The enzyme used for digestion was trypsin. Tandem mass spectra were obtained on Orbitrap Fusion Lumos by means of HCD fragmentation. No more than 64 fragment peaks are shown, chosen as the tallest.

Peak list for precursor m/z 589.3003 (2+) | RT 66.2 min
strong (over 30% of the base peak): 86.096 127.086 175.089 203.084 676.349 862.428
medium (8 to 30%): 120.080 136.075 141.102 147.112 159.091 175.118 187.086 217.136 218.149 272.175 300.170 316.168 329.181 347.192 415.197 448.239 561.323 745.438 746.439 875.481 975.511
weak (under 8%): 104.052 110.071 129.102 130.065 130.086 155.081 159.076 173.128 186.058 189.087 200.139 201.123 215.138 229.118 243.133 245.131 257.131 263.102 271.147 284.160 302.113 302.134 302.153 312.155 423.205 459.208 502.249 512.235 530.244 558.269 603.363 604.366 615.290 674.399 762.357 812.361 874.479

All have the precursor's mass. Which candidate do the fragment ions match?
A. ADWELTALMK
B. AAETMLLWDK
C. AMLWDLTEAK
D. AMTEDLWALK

Selected: C, AMLWDLTEAK. Matched b and y ions: 1 for A, 2 for B, 11 for C and 5 for D.

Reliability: confident
Fragment annotation: 86.096 [immonium L/I]; 104.052 [immonium M]; 129.102 [y1-H2O]; 130.086 [y1-NH3]; 147.112 [y1]; 159.091 [immonium W]; 175.089 [a2]; 200.139 [y2-H2O]; 201.123 [y2-NH3]; 203.084 [b2]; 215.138 [internal-LT]; 217.136 [internal-ML-CO]; 218.149 [y2]; 229.118 [internal-DL]; 245.131 [internal-ML]; 272.175 [internal-LW-CO]; 300.170 [internal-LW]; 302.113 [internal-WD]; 302.134 [internal-TEA]; 316.168 [b3]; 329.181 [y3-H2O]; 347.192 [y3]; 415.197 [internal-LWD]; 423.205 [y7-NH3 2+]; 448.239 [y4]; 459.208 [internal-DLTE]; 502.249 [b4]; 561.323 [y5]; 676.349 [y6]; 862.428 [y7]; 975.511 [y8]